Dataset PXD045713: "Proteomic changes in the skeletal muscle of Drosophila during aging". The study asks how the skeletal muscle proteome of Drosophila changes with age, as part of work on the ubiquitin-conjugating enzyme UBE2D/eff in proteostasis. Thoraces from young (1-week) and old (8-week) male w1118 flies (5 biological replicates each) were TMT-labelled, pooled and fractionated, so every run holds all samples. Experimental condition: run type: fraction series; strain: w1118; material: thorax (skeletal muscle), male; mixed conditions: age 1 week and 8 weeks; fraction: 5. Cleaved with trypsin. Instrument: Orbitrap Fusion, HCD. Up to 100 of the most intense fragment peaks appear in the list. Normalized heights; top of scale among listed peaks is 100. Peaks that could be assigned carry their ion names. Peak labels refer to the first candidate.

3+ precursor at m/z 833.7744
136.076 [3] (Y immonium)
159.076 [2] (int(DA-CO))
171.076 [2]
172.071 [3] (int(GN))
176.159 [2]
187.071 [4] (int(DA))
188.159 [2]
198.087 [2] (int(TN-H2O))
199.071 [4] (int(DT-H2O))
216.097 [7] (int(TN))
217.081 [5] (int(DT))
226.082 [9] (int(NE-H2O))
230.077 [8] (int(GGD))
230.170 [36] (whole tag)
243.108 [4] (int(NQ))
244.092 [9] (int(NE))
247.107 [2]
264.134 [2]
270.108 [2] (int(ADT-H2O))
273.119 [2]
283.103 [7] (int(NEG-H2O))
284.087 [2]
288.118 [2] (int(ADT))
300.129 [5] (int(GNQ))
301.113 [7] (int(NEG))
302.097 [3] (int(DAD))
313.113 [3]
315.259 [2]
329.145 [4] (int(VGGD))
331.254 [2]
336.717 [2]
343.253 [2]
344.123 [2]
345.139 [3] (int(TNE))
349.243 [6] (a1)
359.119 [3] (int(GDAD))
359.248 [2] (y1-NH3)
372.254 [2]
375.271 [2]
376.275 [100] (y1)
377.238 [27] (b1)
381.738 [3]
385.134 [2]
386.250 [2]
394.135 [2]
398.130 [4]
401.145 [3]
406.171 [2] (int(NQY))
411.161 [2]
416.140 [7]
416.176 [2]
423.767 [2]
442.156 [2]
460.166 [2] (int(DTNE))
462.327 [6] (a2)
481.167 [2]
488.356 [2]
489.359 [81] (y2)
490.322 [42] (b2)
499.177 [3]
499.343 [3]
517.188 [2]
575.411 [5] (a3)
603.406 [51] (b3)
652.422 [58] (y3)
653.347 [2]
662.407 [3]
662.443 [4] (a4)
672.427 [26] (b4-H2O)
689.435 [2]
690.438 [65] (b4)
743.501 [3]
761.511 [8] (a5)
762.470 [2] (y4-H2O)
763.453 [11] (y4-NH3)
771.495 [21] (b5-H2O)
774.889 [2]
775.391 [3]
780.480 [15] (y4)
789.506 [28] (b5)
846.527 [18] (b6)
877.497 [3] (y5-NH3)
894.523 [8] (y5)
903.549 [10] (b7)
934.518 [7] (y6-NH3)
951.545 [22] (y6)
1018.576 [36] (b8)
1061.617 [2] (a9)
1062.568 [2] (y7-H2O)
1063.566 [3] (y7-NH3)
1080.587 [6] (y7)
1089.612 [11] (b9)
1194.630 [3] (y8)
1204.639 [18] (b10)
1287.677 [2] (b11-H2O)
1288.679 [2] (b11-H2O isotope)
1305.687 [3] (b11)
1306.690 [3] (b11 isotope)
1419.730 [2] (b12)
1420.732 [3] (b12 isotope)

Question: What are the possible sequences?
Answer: [TMT6plex]-FLLSVGGDADTNEGNQYIK[TMT6plex], 99%

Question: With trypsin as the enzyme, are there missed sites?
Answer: No missed cleavages.

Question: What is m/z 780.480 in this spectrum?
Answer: At m/z 780.480: y4, corresponding to the last 4 residues (QYIK), charge 1+.

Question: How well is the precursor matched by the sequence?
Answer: The m/z calculates to 833.7759, so the error is -1.8 ppm.